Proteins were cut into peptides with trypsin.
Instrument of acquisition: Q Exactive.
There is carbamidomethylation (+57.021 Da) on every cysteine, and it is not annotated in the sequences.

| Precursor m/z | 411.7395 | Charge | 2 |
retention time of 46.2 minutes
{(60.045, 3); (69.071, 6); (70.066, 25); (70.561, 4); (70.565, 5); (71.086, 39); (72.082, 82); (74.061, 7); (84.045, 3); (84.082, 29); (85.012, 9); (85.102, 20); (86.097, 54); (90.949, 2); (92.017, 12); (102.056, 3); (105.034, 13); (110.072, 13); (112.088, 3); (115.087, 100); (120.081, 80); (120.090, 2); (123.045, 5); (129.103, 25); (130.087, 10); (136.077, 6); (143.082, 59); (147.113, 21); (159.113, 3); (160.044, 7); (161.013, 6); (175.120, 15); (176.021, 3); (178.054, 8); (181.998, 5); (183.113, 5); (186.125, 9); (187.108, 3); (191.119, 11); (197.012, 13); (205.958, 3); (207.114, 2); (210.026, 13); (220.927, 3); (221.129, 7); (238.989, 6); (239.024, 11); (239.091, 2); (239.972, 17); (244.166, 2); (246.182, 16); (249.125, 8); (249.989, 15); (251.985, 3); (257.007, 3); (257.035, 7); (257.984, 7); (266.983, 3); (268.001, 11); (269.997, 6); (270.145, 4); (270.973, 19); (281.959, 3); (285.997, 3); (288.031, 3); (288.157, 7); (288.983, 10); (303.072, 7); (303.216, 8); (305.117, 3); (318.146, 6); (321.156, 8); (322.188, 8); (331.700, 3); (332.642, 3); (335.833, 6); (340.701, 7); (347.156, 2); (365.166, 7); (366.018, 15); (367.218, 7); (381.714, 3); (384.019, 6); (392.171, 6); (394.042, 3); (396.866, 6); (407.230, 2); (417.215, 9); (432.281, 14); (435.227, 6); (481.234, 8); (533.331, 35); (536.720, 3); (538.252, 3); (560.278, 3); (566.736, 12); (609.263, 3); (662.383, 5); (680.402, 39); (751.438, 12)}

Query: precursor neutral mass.
821.464 Da, calculated as (m/z − 1.00728) × 2.

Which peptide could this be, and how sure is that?
AAFTSVVK - secure

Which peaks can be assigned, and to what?
115.087 = a2, 72.082 = imm. V, 120.081 = imm. F, 143.082 = b2, 680.402 = y6, 533.331 = y5, 84.082 = imm. K-NH3, 129.103 = y1-H2O, 147.113 = y1, 246.182 = y2, 432.281 = y4, 751.438 = y7, 130.087 = y1-NH3, 249.125 = internal-FT, 367.218 = y7-H2O++, 288.157 = internal-TSV, 74.061 = imm. T, 340.701 = y6++, 221.129 = internal-FT-CO, 435.227 = internal-FTSV, 662.383 = y6-H2O, 270.145 = internal-TSV-H2O, 187.108 = internal-SV, 331.700 = y6-H2O++, 60.045 = imm. S, 159.113 = internal-SV-CO

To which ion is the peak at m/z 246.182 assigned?
The ion at m/z 246.182 is y2, corresponding to the last 2 residues (VK), charge 1+.

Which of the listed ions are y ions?
y1, y2, y4, y5, y6 and y7.